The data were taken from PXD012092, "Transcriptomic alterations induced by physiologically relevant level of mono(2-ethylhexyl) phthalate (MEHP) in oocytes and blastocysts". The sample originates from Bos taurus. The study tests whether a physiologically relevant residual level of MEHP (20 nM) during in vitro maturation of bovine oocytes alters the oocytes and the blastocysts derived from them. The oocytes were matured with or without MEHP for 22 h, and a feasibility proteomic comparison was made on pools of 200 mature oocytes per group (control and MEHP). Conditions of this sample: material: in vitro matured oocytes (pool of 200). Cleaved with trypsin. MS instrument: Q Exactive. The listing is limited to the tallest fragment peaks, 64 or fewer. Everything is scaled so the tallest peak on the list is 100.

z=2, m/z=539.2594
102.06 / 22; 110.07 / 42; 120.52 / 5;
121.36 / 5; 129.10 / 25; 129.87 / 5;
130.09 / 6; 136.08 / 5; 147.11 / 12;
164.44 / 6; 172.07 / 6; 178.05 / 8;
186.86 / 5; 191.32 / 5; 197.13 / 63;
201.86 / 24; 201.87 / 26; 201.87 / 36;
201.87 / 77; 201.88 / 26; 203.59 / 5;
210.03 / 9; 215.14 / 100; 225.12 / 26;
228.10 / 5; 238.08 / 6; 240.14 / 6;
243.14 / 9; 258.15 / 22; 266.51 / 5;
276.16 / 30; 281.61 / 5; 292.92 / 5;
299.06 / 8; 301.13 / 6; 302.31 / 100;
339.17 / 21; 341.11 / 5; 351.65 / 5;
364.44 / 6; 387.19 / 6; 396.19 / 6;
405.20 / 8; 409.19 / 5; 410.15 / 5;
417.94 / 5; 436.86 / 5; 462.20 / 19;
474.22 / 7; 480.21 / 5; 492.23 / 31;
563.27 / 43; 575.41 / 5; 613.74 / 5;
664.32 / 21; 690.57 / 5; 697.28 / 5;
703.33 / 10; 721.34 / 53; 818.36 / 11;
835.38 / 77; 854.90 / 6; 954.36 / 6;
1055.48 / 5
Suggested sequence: ELNGTASEEK - near certain
Modifications: none
Precursor error: +5.3 ppm
Matched intensity: 49%
Backbone bonds with an ion: 8 of 9
Protein match: Phospholipase A-2-activating protein (PLAA, A7Z055)
Protein's organism: Bos taurus
Neutral mass: 1076.504 Da
Residues whose order the peaks leave open: E1-L2
Annotation:
102.06 / 22 = a1; 110.07 / 42 = ?; 120.52 / 5 = ?;
121.36 / 5 = ?; 129.10 / 25 = y1-H2O; 129.87 / 5 = ?;
130.09 / 6 = y1-NH3; 136.08 / 5 = ?; 147.11 / 12 = y1;
164.44 / 6 = ?; 172.07 / 6 = int(NG); 178.05 / 8 = ?;
186.86 / 5 = ?; 191.32 / 5 = ?; 197.13 / 63 = ?;
201.86 / 24 = ?; 201.87 / 26 = ?; 201.87 / 36 = ?;
201.87 / 77 = ?; 201.88 / 26 = ?; 203.59 / 5 = ?;
210.03 / 9 = ?; 215.14 / 100 = a2; 225.12 / 26 = b2-H2O;
228.10 / 5 = ?; 238.08 / 6 = ?; 240.14 / 6 = ?;
243.14 / 9 = b2; 258.15 / 22 = y2-H2O; 266.51 / 5 = ?;
276.16 / 30 = y2; 281.61 / 5 = ?; 292.92 / 5 = ?;
299.06 / 8 = ?; 301.13 / 6 = ?; 302.31 / 100 = ?;
339.17 / 21 = b3-H2O; 341.11 / 5 = ?; 351.65 / 5 = ?;
364.44 / 6 = ?; 387.19 / 6 = y3-H2O; 396.19 / 6 = b4-H2O;
405.20 / 8 = y3; 409.19 / 5 = y8-H2O++; 410.15 / 5 = ?;
417.94 / 5 = ?; 436.86 / 5 = ?; 462.20 / 19 = ?;
474.22 / 7 = y4-H2O; 480.21 / 5 = ?; 492.23 / 31 = y4;
563.27 / 43 = y5; 575.41 / 5 = ?; 613.74 / 5 = ?;
664.32 / 21 = y6; 690.57 / 5 = ?; 697.28 / 5 = ?;
703.33 / 10 = y7-H2O; 721.34 / 53 = y7; 818.36 / 11 = y8-NH3;
835.38 / 77 = y8; 854.90 / 6 = ?; 954.36 / 6 = ?;
1055.48 / 5 = ?